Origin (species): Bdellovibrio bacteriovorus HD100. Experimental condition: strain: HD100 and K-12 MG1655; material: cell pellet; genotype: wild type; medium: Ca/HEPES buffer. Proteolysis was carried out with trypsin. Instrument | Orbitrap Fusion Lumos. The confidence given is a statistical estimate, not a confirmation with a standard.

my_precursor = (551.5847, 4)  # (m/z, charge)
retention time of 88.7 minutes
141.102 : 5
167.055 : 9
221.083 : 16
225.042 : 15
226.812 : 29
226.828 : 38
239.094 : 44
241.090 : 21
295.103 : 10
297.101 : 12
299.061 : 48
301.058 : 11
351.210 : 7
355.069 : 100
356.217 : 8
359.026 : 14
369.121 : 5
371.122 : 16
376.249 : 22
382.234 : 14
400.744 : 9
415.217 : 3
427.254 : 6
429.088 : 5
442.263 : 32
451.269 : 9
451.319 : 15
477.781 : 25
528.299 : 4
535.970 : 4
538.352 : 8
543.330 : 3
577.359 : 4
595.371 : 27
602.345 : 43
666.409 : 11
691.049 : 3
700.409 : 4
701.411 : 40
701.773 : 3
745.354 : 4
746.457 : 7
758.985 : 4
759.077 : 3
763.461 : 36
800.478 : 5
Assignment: (+304.21)-APEVVTALIEIPAGSK(+304.21)
Confidence: 99%
Modified residues: a TMTpro tag on the N-terminus and a TMTpro tag on K16; Calculated mass: 2202.3121 Da; Precursor error: -1.1 ppm; Cleavages seen: 9 of 15; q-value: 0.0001; Protein match: Inorganic pyrophosphatase (ppa, A0A1Z3NBQ6)
Peak assignments: 356.217 int. LIE, 376.249 b1, 382.234 y5(2+), 427.254 int. ALIE, 451.319 y1, 538.352 y2, 577.359 y3-H2O, 595.371 y3, 602.345 b3, 666.409 y4, 701.411 b4, 763.461 y5, 800.478 b5